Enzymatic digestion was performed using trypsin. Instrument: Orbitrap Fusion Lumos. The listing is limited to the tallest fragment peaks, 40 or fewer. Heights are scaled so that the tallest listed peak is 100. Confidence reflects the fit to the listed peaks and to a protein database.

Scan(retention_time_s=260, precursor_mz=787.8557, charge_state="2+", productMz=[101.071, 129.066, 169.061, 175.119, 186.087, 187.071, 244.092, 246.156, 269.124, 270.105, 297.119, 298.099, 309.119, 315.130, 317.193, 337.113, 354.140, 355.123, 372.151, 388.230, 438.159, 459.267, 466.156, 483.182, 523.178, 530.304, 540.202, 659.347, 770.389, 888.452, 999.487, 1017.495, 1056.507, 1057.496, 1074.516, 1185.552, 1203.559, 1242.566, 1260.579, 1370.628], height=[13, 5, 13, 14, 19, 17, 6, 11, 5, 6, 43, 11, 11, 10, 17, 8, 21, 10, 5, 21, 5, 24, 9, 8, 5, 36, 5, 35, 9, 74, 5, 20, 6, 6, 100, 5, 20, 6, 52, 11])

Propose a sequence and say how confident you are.
- EGQGEGETQEAAAAAR, 99%

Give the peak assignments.
imm Q: 101.07
b2-H2O: 169.06
y1: 175.12
internal GQ: 186.09
b2: 187.07
internal GEG: 244.09
y2: 246.16
b3-H2O: 297.12
b3-NH3: 298.10
b3: 315.13
y3: 317.19
b4-H2O: 354.14
b4-NH3: 355.12
b4: 372.15
y4: 388.23
y5: 459.27
b5-H2O: 483.18
y6: 530.30
b6-H2O: 540.20
y7: 659.35
y9: 888.45
y10-H2O: 999.49
y10: 1017.50
y11-H2O: 1056.51
y11-NH3: 1057.50
y11: 1074.52
y12-H2O: 1185.55
y12: 1203.56
y13-H2O: 1242.57
y13: 1260.58
y14-H2O: 1370.63